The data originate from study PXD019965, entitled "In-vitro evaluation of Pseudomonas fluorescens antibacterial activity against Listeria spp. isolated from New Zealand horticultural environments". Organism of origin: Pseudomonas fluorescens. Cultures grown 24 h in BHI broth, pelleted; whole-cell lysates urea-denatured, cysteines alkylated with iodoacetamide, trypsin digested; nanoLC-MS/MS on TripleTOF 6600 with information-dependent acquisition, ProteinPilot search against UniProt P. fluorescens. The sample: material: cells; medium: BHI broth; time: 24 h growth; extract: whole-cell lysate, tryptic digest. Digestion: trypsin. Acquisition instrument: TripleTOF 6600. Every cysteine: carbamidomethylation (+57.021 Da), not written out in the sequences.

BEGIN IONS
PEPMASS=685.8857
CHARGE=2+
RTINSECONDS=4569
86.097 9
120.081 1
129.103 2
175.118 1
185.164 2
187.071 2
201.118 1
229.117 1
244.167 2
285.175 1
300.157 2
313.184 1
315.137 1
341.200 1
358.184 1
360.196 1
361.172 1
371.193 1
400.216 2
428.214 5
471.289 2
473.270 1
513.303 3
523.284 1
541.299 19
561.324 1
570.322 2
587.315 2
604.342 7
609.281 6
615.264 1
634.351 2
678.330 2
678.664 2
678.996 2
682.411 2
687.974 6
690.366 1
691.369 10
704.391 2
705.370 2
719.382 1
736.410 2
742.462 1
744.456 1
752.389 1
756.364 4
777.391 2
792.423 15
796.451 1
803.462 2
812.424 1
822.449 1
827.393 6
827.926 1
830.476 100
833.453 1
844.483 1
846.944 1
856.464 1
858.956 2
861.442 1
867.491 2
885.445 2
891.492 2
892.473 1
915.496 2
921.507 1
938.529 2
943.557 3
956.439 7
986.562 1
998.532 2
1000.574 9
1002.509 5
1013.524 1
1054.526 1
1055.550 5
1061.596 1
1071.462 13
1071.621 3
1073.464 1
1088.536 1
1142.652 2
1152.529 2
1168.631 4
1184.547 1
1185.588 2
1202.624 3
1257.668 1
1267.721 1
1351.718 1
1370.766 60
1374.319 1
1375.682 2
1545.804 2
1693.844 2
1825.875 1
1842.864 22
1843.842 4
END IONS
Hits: {"LDAAGIPYVINPK": "99%"}
Theoretical neutral mass: 1369.7606 Da; Precursor mass error: -2.7 ppm; Bond coverage: 8 of 12; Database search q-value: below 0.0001; From protein: Histidine--tRNA ligase (hisS, C3K1L3); Residues: 245-257; Residues the ladder does not order: P7-V9, I10-N11, P12-K13
Peak annotations: 244.167 -> y2 | 471.289 -> y4 | 830.476 -> y7 | 943.557 -> y8 | 1000.574 -> y9 | 1071.621 -> y10 | 1142.652 -> y11 | 1257.668 -> y12 | 229.117 -> b2 | 300.157 -> b3 | 371.193 -> b4 | 428.214 -> b5 | 541.299 -> b6 | 129.103 -> y1-H2O | 523.284 -> b6-H2O | 400.216 -> a5 | 513.303 -> a6 | 1370.766 -> p | 313.184 -> AAGI internal | 587.315 -> PYVIN internal | 86.097 -> imm. L/I